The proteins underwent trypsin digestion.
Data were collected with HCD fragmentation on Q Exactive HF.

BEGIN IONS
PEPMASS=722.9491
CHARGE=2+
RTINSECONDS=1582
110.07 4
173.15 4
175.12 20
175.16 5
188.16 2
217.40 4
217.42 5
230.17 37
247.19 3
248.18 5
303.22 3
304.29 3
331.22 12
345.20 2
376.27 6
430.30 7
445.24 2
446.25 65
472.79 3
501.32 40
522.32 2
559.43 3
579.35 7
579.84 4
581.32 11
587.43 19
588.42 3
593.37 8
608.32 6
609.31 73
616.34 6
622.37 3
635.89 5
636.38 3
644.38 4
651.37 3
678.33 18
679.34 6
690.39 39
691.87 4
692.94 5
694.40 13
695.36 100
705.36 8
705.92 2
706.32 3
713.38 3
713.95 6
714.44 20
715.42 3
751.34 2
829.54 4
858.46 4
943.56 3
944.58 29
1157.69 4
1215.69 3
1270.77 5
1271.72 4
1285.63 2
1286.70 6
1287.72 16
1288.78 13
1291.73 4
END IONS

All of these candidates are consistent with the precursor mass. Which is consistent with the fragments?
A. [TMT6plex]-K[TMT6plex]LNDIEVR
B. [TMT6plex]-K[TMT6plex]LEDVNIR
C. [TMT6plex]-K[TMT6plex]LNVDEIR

B, that is, [TMT6plex]-K[TMT6plex]LEDVNIR. Matching the b and y ions to the spectrum gives 5 for A, 13 for B and 7 for C.

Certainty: 0.99
Peak assignments:
m/z 175.12: y1
m/z 230.17: cleaved tag
m/z 472.79: b4 2+
m/z 501.32: y4
m/z 522.32: b5 2+
m/z 559.43: a1
m/z 579.35: b6 2+
m/z 587.43: b1
m/z 616.34: y5
m/z 635.89: b7 2+
m/z 713.95: parent-H2O 2+
m/z 714.44: parent-NH3 2+
m/z 829.54: b3
m/z 858.46: y7
m/z 944.58: b4
m/z 1157.69: b6
m/z 1270.77: b7